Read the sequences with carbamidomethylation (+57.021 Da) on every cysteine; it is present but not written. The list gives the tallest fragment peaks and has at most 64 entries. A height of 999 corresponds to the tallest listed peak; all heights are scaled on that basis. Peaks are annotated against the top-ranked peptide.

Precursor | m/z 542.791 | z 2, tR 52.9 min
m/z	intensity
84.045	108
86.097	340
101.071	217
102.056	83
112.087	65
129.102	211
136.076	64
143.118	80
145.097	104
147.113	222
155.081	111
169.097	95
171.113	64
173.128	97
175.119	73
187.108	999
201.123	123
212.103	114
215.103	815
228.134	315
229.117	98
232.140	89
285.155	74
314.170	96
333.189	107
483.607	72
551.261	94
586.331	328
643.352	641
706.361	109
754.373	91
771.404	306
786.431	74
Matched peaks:
y1 +R	175.119
y2 +G	232.140
y3 +T	333.189
y6 +PGV	586.331
y7 +G	643.352
y8 +Q	771.404
b2 +DV	215.103
b3 +V	314.170
y6-NH3++	285.155
y8-NH3	754.373
a2	187.108
internal GP	155.081
internal VT-CO	173.128
internal VT	201.123
internal GPG	212.103
internal VQ	228.134
immonium Q-NH3	84.045
immonium Q	101.071
immonium R-NH3	112.087
Assignment: DVVQGPGVTGR
Estimated probability: 0.99
Formula: C45H77N15O16
Calculated monoisotopic mass: 1083.5673 Da
Explained intensity: 74%
Backbone bonds with an ion: 7 of 10
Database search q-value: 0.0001

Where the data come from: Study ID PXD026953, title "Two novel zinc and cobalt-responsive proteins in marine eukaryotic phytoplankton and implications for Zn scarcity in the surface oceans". Recorded for this sample: organism: Thalassiosira pseudonana; strain: CCMP1335; material: whole cells; treatment: zinc added (no cobalt); time: log phase; medium: EDTA-buffered trace metal seawater medium. The enzyme used for digestion was trypsin. Acquired on Q Exactive.